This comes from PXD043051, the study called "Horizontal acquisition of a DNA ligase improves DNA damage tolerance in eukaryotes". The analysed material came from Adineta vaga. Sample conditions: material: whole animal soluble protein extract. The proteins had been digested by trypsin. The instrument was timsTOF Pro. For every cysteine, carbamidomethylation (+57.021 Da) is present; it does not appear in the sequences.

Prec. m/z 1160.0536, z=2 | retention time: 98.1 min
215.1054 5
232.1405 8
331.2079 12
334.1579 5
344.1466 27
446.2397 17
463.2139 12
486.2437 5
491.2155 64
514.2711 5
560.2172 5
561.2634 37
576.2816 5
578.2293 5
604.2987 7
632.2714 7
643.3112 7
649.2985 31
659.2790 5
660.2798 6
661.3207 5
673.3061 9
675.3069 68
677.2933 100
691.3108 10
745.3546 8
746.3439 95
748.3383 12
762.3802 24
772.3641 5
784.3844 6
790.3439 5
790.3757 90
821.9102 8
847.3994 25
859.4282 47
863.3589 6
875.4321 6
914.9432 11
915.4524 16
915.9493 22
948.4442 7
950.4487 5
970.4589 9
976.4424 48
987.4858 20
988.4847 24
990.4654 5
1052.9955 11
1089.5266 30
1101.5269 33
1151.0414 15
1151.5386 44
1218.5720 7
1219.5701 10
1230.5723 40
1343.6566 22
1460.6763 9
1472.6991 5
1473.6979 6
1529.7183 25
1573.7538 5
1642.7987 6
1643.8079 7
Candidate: DVEFWLGEIENQLANDDVGR [high]
Bonds covered: 17 of 19 | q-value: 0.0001 | Stretches of unproven order: D1-V2, G19-R20
Fragment annotation:
m/z 215.1054: b2
m/z 232.1405: y2
m/z 331.2079: y3
m/z 334.1579: FW internal
m/z 344.1466: b3
m/z 446.2397: y4
m/z 491.2155: b4
m/z 561.2634: y5
m/z 576.2816: EFWL internal
m/z 649.2985: a5
m/z 659.2790: b5-H2O
m/z 675.3069: y6
m/z 677.2933: b5
m/z 746.3439: y7
m/z 762.3802: a6
m/z 772.3641: b6-H2O
m/z 790.3757: b6
m/z 821.9102: y15 2+
m/z 847.3994: b7
m/z 859.4282: y8
m/z 914.9432: y16 2+
m/z 915.4524: y16 2+ iso1
m/z 915.9493: y16 2+ iso2
m/z 948.4442: a8
m/z 970.4589: y9-NH3
m/z 976.4424: b8
m/z 987.4858: y9
m/z 988.4847: y17 2+
m/z 1052.9955: y18 2+
m/z 1089.5266: b9
m/z 1101.5269: y10
m/z 1151.0414: precursor-H2O 2+
m/z 1151.5386: precursor-NH3 2+
m/z 1218.5720: b10
m/z 1219.5701: b10 iso1
m/z 1230.5723: y11
m/z 1343.6566: y12
m/z 1460.6763: b12
m/z 1472.6991: y13
m/z 1473.6979: y13 iso1
m/z 1529.7183: y14
m/z 1573.7538: b13
m/z 1642.7987: y15
m/z 1643.8079: y15 iso1